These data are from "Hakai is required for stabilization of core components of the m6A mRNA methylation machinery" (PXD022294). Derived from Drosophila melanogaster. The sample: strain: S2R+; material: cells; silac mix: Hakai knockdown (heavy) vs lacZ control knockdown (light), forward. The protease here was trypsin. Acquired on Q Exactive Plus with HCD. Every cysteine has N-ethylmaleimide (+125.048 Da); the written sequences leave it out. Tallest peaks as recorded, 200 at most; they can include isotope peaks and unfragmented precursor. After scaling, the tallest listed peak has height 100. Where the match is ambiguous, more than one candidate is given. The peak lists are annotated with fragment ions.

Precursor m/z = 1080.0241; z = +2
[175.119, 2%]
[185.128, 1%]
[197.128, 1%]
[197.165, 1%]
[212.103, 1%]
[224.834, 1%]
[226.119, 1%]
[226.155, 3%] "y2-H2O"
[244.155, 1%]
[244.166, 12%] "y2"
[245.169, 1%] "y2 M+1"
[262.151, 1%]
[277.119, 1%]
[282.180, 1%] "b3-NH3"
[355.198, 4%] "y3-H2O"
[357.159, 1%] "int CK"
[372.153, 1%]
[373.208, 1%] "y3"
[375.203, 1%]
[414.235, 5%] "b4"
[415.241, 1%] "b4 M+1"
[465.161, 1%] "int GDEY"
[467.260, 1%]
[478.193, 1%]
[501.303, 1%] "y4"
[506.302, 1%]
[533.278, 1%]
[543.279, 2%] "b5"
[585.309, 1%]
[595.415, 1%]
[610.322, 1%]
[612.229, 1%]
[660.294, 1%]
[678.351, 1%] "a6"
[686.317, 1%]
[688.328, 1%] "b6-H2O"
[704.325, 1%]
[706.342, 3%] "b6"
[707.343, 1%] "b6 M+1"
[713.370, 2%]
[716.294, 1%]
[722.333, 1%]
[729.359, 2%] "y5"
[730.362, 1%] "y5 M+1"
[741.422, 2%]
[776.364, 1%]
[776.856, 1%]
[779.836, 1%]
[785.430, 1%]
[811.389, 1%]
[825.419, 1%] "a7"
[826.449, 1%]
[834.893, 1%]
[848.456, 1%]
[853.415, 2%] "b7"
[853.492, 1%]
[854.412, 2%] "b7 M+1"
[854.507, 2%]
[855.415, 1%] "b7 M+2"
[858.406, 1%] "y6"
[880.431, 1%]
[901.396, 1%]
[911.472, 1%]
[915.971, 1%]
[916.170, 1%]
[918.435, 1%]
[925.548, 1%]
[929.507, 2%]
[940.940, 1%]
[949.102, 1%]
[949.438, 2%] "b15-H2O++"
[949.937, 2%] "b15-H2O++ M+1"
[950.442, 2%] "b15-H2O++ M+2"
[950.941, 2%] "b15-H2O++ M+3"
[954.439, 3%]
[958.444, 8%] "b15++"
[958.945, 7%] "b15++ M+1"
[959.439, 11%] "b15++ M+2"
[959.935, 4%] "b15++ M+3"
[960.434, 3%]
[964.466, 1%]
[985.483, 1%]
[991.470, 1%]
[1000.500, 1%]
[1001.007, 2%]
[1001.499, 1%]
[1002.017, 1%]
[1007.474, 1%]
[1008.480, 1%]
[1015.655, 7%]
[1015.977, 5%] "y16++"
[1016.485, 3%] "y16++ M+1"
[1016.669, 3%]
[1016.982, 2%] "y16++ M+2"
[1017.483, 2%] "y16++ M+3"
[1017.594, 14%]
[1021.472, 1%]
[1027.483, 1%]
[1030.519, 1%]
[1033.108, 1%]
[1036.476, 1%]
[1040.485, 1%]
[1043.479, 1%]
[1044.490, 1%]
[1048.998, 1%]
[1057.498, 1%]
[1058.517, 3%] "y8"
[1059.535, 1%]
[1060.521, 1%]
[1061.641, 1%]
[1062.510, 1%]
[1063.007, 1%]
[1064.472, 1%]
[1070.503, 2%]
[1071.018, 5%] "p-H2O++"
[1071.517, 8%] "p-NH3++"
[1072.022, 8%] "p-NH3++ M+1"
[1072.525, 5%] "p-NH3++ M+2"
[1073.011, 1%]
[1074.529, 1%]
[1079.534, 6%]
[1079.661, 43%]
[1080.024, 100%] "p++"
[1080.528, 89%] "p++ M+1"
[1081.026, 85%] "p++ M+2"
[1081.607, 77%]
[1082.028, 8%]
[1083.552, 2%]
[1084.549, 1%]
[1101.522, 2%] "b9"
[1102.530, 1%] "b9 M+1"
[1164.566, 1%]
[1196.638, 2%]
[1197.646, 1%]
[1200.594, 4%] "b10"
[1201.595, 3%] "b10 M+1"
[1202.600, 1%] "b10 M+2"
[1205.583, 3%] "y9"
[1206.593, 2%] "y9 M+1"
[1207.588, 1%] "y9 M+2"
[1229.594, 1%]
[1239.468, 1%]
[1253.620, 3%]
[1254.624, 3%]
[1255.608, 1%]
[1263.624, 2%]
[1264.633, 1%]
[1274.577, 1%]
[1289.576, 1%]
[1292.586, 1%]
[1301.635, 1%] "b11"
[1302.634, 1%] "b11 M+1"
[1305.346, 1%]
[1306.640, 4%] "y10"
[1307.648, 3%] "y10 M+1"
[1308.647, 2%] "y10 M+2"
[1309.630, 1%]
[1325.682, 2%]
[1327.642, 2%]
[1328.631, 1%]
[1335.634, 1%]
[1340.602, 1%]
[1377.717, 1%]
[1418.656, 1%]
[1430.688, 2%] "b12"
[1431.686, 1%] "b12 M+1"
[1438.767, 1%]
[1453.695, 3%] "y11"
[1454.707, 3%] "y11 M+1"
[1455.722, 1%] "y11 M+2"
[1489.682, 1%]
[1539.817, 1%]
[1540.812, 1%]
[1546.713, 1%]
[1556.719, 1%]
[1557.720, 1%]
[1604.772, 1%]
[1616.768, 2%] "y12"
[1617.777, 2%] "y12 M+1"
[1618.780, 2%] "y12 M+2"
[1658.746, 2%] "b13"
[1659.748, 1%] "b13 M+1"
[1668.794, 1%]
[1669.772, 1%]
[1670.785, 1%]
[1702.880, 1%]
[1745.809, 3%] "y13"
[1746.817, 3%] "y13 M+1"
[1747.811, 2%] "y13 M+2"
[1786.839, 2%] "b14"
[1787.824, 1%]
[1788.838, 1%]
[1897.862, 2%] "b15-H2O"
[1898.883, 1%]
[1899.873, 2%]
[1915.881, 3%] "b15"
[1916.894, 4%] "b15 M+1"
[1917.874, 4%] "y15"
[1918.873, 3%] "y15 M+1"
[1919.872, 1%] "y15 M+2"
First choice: KIGDEYFTFVTECKEPK 99%
PTMs: only the fixed ones | Formula: C99H147N21O31S | Calculated monoisotopic mass: 2158.0293 Da | Error: +2.0 ppm | Intensity explained: 62% | Bonds covered: 14 of 16 | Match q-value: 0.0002